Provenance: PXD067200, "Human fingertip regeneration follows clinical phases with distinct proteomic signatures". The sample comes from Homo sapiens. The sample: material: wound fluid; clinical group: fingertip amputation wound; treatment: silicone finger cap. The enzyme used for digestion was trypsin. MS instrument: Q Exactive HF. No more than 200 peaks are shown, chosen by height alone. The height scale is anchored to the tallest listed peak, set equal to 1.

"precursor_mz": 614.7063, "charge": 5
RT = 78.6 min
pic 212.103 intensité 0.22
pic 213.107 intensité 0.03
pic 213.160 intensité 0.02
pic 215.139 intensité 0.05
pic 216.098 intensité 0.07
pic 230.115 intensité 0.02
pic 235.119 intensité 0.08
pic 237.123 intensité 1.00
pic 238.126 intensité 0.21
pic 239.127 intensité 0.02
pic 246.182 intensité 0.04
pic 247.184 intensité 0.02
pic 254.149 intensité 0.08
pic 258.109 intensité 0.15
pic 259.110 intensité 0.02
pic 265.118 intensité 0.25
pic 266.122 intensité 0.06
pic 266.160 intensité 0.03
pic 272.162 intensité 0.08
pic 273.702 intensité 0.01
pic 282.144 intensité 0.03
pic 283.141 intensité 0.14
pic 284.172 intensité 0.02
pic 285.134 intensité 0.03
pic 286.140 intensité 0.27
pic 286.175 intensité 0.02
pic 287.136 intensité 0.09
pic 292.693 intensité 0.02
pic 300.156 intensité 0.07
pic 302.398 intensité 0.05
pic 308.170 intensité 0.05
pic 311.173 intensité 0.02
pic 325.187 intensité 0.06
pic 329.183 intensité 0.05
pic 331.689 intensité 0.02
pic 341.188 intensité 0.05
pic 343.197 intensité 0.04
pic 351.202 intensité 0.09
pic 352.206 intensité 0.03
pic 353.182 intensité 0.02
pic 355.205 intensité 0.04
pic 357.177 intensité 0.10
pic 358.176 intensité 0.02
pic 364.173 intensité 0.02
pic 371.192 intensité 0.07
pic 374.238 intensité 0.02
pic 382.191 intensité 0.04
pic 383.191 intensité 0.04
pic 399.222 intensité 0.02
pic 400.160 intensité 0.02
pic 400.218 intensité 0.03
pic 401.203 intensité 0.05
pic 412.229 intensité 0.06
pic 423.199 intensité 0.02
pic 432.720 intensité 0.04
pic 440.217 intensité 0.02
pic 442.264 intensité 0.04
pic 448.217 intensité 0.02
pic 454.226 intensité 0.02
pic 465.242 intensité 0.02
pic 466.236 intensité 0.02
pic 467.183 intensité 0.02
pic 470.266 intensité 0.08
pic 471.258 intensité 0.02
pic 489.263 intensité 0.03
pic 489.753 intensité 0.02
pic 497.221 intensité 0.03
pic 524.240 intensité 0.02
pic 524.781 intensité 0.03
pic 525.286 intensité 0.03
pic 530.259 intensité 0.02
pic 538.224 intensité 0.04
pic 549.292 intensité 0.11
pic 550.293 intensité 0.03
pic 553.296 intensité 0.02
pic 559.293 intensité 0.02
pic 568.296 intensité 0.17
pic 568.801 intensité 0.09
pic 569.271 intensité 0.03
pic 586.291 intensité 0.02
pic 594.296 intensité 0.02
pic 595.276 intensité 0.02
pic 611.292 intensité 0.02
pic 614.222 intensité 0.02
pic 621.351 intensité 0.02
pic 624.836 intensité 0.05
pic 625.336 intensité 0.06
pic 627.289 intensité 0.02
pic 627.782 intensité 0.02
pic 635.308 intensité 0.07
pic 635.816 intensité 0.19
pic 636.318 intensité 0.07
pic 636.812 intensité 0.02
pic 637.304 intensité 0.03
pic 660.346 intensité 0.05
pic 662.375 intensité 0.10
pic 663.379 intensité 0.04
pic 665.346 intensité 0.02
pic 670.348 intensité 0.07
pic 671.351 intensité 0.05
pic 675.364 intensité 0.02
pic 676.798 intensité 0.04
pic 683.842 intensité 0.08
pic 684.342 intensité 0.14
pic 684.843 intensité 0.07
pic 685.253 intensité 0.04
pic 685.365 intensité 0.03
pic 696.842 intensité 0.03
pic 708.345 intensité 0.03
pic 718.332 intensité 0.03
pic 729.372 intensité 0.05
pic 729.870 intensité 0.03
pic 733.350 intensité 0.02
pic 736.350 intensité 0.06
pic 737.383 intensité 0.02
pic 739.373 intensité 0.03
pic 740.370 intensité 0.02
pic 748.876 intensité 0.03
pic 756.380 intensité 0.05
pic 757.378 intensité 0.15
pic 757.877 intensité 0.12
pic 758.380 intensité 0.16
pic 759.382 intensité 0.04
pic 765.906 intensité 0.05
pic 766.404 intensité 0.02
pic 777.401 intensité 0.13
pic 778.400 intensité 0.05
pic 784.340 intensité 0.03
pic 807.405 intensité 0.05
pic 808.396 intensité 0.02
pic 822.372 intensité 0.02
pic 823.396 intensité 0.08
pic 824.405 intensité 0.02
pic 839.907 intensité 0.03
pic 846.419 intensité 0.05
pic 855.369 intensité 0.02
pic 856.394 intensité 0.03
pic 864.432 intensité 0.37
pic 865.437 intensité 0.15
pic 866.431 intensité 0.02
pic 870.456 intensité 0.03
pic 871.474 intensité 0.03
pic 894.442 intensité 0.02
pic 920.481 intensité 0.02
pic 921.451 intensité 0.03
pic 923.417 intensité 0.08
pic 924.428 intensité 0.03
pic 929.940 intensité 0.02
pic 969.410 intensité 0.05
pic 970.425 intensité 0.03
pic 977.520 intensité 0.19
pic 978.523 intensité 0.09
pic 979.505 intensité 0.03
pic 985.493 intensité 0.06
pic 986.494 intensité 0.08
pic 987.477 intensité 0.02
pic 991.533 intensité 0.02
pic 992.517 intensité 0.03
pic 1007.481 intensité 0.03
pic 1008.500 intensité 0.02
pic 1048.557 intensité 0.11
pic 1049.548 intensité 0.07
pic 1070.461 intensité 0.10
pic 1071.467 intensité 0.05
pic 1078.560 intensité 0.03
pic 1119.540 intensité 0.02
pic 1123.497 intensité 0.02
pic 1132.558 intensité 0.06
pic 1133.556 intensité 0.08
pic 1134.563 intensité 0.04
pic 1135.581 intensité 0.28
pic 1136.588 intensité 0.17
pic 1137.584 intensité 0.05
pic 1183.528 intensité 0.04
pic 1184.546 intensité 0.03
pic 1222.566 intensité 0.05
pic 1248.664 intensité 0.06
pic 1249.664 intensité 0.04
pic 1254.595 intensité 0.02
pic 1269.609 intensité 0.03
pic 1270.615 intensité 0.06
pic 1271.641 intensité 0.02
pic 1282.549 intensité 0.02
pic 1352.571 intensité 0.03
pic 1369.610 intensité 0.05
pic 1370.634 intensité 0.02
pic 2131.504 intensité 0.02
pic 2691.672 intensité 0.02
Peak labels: internal ALS-18 (254.149) | internal ADA (258.109) | internal ADA M+1 (259.110) | internal ALS (272.162) | internal PNA (283.141) | b3 (286.140) | internal ALT (286.175) | internal TNA (287.136) | internal DAL (300.156) | internal VAH (308.170) | a4 (329.183) | y5^2 (331.689) | y2 (341.188) | internal ALSA (343.197) | b4 (357.177) | internal ADAL (371.192) | internal ALTN (400.218) | internal DALT (401.203) | y3 (412.229) | internal AHVD (423.199) | y7^2 (432.720) | a5 (442.264) | b5 (470.266) | y8^2 (489.263) | y9^2 (524.781) | y9^2 M+1 (525.286) | y4 (549.292) | y4 M+1 (550.293) | b6-18 (553.296) | y10-18^2 (559.293) | y10^2 (568.296) | y10^2 M+1 (568.801) | precursor-17^5 (611.292) | y11^2 (624.836) | y11^2 M+1 (625.336) | y12^2 (660.346) | y5 (662.375) | y5 M+1 (663.379) | b14^2 (696.842) | b8-17 (739.373) | b8 (756.380) | y14^2 (765.906) | y14^2 M+1 (766.404) | y6 (777.401) | y6 M+1 (778.400) | y7-18 (846.419) | y7 (864.432) | y7 M+1 (865.437) | y8 (977.520) | y8 M+1 (978.523) | y9 (1048.557) | y10 (1135.581) | y10 M+1 (1136.588) | y10 M+2 (1137.584) | y11 (1248.664) | y11 M+1 (1249.664)
Candidates, best first:
1. VADALTNAVAHVDDM[+15.9949]PNALSALSDLHAH[+57.0215]K (prob. 50%)
2. VADALTNAVAHVDDM[+15.9949]PNALSALSDLH[+57.0215]AHK (prob. 20%)
3. another sequence or form (prob. 30%)
Precursor neutral mass: 3068.495 Da